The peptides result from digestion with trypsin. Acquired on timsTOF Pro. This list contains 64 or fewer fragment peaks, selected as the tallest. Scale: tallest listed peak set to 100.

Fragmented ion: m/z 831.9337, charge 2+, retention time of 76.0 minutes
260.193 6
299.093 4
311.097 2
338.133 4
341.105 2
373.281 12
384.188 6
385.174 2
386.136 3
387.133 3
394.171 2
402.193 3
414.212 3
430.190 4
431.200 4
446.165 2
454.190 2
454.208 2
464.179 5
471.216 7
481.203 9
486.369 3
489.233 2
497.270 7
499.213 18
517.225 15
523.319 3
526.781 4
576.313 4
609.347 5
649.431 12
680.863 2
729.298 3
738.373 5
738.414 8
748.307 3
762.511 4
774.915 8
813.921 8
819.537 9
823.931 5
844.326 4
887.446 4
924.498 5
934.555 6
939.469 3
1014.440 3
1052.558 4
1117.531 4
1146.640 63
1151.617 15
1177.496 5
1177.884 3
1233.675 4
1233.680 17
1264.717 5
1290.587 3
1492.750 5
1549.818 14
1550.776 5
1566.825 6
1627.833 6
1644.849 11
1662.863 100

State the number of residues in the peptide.
Length: 16 residues.

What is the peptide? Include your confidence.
{"LGDGSSPDDGIYILLK": 0.99}

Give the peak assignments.
260.193  y2
373.281  y3
486.369  y4
649.431  y5
762.511  y6
819.537  y7
934.555  y8
1146.640  y10
1233.675  y11
1492.750  y14
430.190  b5
517.225  b6
729.298  b8
844.326  b9
1014.440  b11
1177.496  b12
1290.587  b13
680.863  y13-NH3++
738.373  y14-NH3++
499.213  b6-H2O
489.233  a6
1662.863  prec